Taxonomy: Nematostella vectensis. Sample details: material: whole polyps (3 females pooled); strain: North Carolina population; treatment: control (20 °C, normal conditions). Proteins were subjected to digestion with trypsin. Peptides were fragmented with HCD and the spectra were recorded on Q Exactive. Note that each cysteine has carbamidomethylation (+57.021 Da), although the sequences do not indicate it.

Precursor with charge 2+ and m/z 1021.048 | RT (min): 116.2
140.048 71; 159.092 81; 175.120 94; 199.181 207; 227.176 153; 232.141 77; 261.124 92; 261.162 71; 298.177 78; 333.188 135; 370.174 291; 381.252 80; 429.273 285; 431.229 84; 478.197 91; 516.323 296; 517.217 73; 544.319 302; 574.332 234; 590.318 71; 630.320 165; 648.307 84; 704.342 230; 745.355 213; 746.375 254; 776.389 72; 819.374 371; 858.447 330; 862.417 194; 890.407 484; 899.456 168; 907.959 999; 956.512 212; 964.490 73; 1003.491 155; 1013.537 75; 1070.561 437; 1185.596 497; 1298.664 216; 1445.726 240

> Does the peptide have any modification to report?
None.

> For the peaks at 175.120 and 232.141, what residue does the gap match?
It works out to 57.021, which fits glycine (G) (residue mass 57.021).

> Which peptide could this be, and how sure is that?
LLPSGQFIDGGPLGDAGLTGR
Chance of being right: 99%

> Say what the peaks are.
175.120 → y1
199.181 → a2
227.176 → b2
232.141 → y2
261.162 → FI internal
298.177 → LPS internal
333.188 → y3
370.174 → PSGQ internal
574.332 → y6
630.320 → PSGQFI internal
746.375 → y8
899.456 → y19-NH3 2+
907.959 → y19 2+
956.512 → y10
964.490 → y20 2+
1013.537 → y11
1070.561 → y12
1185.596 → y13
1298.664 → y14
1445.726 → y15